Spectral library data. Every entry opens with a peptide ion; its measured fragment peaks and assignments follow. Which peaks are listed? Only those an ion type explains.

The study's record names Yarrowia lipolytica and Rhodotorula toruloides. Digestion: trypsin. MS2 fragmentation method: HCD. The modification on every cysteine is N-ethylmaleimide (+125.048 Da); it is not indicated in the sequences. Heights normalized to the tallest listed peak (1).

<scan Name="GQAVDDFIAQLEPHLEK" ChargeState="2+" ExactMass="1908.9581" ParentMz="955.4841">
<mzs>1064.572 623.353 1177.659 257.123 1554.774 186.087 752.380 1324.727 865.479 993.546 235.120 120.079</mzs>
<intensities>1.00 0.93 0.58 0.52 0.48 0.35 0.27 0.20 0.18 0.17 0.13 0.12</intensities>
<annotation>"y9" "y5" "y10" "b3" "y13" "b2" "y6" "y11" "y7" "y8" "internal-PH" "immonium F"</annotation>
</scan>
How sure: 99%

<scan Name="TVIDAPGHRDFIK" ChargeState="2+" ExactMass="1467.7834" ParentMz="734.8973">
<mzs>969.523 520.784 201.122 634.840 173.127 1155.590 1040.562 725.883 1268.670 661.846 605.303 485.266 147.111 429.233 1322.694 872.475 1062.524 407.264 1209.601 578.297 476.267 482.264 951.506 229.119 625.833 314.207 129.101 684.371 500.268 815.439 260.195 130.086 110.071</mzs>
<intensities>1.00 0.68 0.57 0.52 0.50 0.48 0.47 0.38 0.30 0.29 0.22 0.20 0.15 0.15 0.14 0.10 0.10 0.09 0.09 0.09 0.08 0.08 0.08 0.08 0.06 0.06 0.06 0.06 0.05 0.04 0.04 0.04 0.03</intensities>
<annotation>"y8" "y9^2" "b2" "y11^2" "a2" "y10" "y9" "precursor-18^2" "y11" "b12^2" "b11^2" "y8^2" "y1" "b4" "b12" "y7" "b10" "y3" "b11" "y10^2" "y8-18^2" "b5-18" "y8-18" "internal-ID" "y11-18^2" "b3" "y1-18" "y12^2" "b5" "y6" "y2" "y1-17" "immonium H"</annotation>
</scan>
How sure: 99%